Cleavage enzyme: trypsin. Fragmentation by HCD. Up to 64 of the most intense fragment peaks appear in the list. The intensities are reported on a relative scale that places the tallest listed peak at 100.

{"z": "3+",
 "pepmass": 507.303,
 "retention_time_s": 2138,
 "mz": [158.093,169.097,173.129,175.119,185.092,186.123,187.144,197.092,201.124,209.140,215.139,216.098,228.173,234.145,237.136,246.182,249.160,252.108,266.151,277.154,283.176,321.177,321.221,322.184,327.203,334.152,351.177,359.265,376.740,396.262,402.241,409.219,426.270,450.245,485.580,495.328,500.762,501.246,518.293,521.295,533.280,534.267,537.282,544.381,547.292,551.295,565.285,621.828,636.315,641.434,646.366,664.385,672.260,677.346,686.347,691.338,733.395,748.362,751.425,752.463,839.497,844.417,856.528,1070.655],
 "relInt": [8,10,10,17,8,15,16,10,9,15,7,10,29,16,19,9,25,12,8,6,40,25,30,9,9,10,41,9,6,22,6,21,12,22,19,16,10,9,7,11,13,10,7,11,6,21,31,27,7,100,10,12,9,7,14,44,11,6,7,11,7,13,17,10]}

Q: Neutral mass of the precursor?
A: Multiplying (m/z − 1.00728) by 3 gives a neutral mass of 1518.887 Da.

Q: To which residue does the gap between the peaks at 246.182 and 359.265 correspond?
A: Spacing 113.083 -> leucine or isoleucine (L/I), residue mass 113.084.

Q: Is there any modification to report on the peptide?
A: Yes, list carbamidomethylation on K10.

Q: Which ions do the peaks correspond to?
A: a2 = 186.123; b2-NH3 = 197.092; y2-H2O = 228.173; y2 = 246.182; y5^2+ = 321.221; b3-NH3 = 334.152; b3 = 351.177; y3 = 359.265; y6-NH3^2+ = 376.740; internal PK(cam)I = 396.262; b4 = 450.245; internal PK(cam)IV = 495.328; b5-H2O = 533.280; b5-NH3 = 534.267; y4 = 544.381; b5 = 551.295; y5 = 641.434; b6-H2O = 646.366; b6 = 664.385; b7-H2O = 733.395; y6-NH3 = 752.463; y7-NH3 = 839.497; y7 = 856.528; y9 = 1070.655

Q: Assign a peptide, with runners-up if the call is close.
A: VNHVTLSQPK(cam)IVK (confidence 90%)

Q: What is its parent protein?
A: Beta-2-microglobulin (B2M, P61769), residues 102 to 114.

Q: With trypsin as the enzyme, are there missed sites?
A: It has none.

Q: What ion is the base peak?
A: What appears at m/z 641.434 is y5, namely the last 5 residues (PKIVK), charge 1+.

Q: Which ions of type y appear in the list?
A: y2, y3, y4, y5, y7 and y9.